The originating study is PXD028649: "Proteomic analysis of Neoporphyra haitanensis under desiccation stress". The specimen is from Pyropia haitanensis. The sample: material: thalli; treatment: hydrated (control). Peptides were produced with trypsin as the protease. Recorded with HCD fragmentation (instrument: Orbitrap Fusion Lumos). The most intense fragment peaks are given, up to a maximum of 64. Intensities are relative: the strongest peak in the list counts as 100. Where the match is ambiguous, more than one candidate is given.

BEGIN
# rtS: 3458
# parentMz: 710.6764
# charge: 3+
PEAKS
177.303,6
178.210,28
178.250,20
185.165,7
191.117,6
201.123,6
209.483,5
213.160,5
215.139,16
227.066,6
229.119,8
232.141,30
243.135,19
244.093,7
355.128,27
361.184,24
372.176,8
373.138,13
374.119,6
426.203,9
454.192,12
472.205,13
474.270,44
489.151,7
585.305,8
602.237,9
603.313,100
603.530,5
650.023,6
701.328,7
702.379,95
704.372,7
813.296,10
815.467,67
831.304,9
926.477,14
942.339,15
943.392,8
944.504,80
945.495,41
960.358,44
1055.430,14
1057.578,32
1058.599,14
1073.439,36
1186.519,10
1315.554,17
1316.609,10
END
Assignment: EDQVDDEELLELVELEGR (confidence 99%)
Modifications: none
Elemental formula: C89H144N22O38
Theoretical neutral mass: 2129.0012 Da
Error: +2.9 ppm
Backbone bonds with an ion: 12 of 17
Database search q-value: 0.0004
Matched peaks: 185.165 is int LV-28, 201.123 is int VE-28, 213.160 is int LV, 215.139 is int EL-28, 227.066 is b2-18, 229.119 is int VE, 232.141 is y2, 243.135 is int EL, 244.093 is int DQ, 355.128 is b3-18, 361.184 is y3, 372.176 is int EEL, 373.138 is b3, 374.119 is int DEE, 454.192 is b4-18, 472.205 is b4, 474.270 is y4, 489.151 is int DDEE, 585.305 is y5-18, 603.313 is y5, 702.379 is y6, 813.296 is b7-18, 815.467 is y7, 831.304 is b7, 942.339 is b8-18, 944.504 is y8, 960.358 is b8, 1055.430 is b9-18, 1057.578 is y9, 1073.439 is b9, 1186.519 is b10, 1315.554 is b11